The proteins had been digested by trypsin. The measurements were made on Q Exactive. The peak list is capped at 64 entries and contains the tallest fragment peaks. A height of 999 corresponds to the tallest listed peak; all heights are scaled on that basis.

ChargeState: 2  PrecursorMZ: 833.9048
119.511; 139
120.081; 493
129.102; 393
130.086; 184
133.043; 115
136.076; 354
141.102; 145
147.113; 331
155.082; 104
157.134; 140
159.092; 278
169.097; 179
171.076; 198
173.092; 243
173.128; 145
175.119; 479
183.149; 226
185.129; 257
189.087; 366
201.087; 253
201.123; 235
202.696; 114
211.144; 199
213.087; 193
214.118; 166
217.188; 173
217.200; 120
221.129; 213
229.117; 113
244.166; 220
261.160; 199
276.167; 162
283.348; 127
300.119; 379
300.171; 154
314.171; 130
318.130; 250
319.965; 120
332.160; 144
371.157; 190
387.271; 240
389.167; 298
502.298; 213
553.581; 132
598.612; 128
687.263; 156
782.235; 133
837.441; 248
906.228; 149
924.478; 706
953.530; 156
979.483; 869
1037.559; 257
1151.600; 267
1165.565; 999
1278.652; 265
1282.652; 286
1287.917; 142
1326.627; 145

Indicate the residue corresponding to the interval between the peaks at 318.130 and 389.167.
The match is alanine (A): gap 71.037, residue mass 71.037.

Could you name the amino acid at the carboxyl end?
Arginine (R)

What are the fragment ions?
120.081 is F immonium, 159.092 is W immonium, 171.076 is b2-H2O+, 175.119 is y1+, 189.087 is b2+, 300.119 is b3-H2O+, 314.171 is internal EAL, 318.130 is b3+, 371.157 is b4-H2O+, 387.271 is y3+, 389.167 is b4+, 502.298 is y4+, 979.483 is y8+, 1165.565 is y9+, 1278.652 is y10+

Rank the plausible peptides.
TSEALWFNSEDIVR - 0.99

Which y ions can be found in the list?
y1, y3, y4, y8, y9 and y10.

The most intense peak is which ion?
The ion y9+ gives the peak at m/z 1165.565; it corresponds to the last 9 residues (WFNSEDIVR), charge 1+.

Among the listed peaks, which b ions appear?
b2, b3 and b4.